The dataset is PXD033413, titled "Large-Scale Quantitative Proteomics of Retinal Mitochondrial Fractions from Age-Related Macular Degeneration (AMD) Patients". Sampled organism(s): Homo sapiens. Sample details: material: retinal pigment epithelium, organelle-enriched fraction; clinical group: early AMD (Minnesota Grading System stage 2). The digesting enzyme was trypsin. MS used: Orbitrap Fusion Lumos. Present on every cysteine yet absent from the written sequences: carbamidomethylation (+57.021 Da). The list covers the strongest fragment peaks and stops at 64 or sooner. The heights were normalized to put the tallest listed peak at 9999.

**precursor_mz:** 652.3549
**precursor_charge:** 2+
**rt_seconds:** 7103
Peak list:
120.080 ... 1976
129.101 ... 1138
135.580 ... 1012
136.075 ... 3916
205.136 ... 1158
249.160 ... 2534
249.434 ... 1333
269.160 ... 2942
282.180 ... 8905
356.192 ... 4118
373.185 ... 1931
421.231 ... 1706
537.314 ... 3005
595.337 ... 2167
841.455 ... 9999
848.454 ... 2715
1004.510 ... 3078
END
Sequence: VSLYPFQIHSI, probability 85%
Modified residues: none
Molecular formula: C63H94N14O16
Protein match: Phosphatidate cytidylyltransferase 1 (CDS1, Q92903)
Residues: 347-357
Precursor neutral mass: 1302.695 Da
Order not shown by the fragments: V1-L3, P5-I8, H9-I11
Peak assignments: 356.192 = y3 | 841.455 = y7 | 421.231 = y7^2 | 1004.510 = y8 | 282.180 = b3-H2O | 373.185 = internal-PFQ | 120.080 = imm F | 136.075 = imm Y